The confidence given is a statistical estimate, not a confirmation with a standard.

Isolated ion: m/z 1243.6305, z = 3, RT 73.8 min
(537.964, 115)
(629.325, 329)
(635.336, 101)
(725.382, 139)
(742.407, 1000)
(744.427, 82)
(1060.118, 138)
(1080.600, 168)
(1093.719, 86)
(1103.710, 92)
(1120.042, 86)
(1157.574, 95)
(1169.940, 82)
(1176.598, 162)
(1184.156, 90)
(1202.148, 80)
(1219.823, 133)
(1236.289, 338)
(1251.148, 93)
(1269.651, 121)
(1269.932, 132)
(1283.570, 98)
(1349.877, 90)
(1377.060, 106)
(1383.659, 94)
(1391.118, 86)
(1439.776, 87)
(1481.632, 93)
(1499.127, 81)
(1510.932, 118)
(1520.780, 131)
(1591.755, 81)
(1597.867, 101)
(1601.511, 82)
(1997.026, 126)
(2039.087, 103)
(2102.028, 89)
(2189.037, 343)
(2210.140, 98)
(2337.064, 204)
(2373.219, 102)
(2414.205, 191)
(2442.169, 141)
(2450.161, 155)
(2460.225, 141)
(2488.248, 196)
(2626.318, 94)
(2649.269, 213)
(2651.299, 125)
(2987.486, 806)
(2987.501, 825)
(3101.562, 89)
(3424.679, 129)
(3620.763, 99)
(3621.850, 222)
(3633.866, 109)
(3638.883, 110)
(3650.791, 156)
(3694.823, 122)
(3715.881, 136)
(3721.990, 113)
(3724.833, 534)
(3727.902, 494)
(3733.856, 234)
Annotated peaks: 629.325 = b7 | 635.336 = y11^2+ | 725.382 = b8-17 | 742.407 = b8 | 1080.600 = b11 | 1269.651 = y11 | 1597.867 = b16 | 2189.037 = y21 | 2210.140 = b23 | 2373.219 = b24 | 2442.169 = b25-18 | 2460.225 = b25 | 2649.269 = y25 | 2987.486 = y28
First choice: NVTASGVIPQISLIM(+15.99)GPC(+57.02)AGGAVYSPALTDFTFMVK
How sure: 0.60

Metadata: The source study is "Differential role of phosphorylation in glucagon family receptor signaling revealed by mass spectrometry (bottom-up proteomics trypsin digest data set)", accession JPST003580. Material from Homo sapiens was analysed. The sample: strain: FreeStyle 293-F; material: cells; treatment: biotinylated GCGR agonist; dose: 1 µM; time: 10 min. Protease: trypsin.